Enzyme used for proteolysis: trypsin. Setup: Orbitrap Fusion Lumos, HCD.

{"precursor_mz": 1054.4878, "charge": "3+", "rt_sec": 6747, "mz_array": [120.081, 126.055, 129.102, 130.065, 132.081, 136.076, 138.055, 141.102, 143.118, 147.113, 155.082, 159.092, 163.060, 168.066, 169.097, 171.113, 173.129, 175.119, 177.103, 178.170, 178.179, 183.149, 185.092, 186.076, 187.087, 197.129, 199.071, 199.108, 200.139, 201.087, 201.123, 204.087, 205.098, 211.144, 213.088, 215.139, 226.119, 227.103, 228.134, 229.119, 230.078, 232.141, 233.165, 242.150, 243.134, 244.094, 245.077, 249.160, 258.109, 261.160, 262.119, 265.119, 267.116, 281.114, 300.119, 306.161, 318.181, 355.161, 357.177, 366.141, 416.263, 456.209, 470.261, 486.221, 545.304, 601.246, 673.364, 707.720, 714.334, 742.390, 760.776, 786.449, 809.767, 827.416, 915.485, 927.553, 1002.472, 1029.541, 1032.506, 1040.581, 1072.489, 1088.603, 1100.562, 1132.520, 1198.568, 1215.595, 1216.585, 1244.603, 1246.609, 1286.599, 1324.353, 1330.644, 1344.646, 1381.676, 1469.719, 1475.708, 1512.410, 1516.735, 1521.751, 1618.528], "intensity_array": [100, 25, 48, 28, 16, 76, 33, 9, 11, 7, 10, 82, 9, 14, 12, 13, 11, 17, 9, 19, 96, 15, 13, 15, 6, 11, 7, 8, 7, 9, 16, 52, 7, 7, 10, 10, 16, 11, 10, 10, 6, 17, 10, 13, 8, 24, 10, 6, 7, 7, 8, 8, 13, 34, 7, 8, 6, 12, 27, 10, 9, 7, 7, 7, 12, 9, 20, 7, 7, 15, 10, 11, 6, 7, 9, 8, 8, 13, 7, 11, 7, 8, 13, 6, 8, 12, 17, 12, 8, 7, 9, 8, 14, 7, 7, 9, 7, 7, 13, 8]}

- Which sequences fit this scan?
  #1 IDQIEDLQDQLEDMMEDANEIQEALGR [very strong, 99%]

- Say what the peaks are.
  y1 = 175.119; a2 = 201.123; b2 = 229.119; y2 = 232.141; b3 = 357.177; y4 = 416.263; b4 = 470.261; y5 = 545.304; y6 = 673.364; b6 = 714.334; y7 = 786.449; b7 = 827.416; y8 = 915.485; y9 = 1029.541; y10 = 1100.562; b10 = 1198.568; y11 = 1215.595; y12 = 1344.646

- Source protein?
  Charged multivesicular body protein 5 (Chmp5, Q9D7S9, Mus musculus), residues 125 to 151.

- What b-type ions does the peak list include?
  b2, b3, b4, b6, b7 and b10.